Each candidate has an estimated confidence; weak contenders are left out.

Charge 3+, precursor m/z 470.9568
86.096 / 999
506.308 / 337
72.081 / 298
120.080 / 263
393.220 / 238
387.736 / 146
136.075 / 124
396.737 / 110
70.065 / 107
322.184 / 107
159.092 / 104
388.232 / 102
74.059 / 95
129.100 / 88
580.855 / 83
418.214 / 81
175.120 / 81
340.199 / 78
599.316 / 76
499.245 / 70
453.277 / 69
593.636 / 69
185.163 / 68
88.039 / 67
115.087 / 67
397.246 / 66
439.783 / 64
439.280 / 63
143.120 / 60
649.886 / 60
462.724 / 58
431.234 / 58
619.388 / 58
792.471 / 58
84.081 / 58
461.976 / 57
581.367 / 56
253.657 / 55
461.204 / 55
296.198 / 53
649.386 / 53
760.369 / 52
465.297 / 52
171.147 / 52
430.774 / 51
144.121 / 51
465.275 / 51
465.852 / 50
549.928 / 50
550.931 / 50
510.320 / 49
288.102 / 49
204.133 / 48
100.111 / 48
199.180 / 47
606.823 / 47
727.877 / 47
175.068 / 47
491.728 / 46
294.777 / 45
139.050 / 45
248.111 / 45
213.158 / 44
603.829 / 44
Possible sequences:
  LHK[Methyl]VVNSILAFR - 0.85
Modifications: methylation on K3; Formula: C66H111N19O15; Mass error: -1.5 ppm; Intensity explained: 54%; Backbone bonds with an ion: 8 of 11; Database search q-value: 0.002; Source protein: Aminoacylase-1 (ACY1, Q03154)
Peaks accounted for: 72.081 -> imm. V, 86.096 -> imm. L/I, 120.080 -> imm. F, 175.120 -> y1, 253.657 -> y4^2, 296.198 -> b5^2, 322.184 -> y2, 387.736 -> b7-18^2, 388.232 -> b7-17^2, 393.220 -> y3, 396.737 -> b7^2, 453.277 -> b8^2, 465.275 -> precursor-17^3, 506.308 -> y4, 580.855 -> y10^2, 619.388 -> y5, 649.386 -> y11^2, 649.886 -> y11^2+i, 792.471 -> b7

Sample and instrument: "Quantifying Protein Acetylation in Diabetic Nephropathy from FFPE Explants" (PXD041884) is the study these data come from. Organism(s): Homo sapiens. Sample details: material: kidney explant tissue (formalin-fixed paraffin-embedded); clinical group: non-diabetic control. Digest: trypsin. Spectra were recorded on 6550 iFunnel Q-TOF LC/MS using CID fragmentation.